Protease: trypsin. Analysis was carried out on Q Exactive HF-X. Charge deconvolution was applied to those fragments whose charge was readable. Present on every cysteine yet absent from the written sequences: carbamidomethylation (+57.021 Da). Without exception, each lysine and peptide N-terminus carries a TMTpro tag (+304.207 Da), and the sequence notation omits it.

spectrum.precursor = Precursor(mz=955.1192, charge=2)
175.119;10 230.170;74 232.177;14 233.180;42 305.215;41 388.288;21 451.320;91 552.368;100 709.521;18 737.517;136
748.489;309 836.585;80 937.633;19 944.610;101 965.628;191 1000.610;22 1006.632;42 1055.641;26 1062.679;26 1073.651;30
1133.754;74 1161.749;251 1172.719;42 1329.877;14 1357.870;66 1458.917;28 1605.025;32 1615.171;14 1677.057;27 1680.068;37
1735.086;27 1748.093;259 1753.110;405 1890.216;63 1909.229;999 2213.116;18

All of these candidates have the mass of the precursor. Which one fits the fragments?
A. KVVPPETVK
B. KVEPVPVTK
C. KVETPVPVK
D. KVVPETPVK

Chosen: B (KVEPVPVTK).

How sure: 99%
Labelled peaks: 451.320 = y1 | 552.368 = y2 | 748.489 = y4 | 944.610 = y6 | 1073.651 = y7 | 1172.719 = y8 | 737.517 = b1 | 836.585 = b2 | 965.628 = b3 | 1062.679 = b4 | 1161.749 = b5 | 1357.870 = b7 | 1458.917 = b8 | 1055.641 = y7-H2O | 709.521 = a1 | 937.633 = a3 | 1133.754 = a5 | 1329.877 = a7 | 1909.229 = precursor | 305.215 = tag ion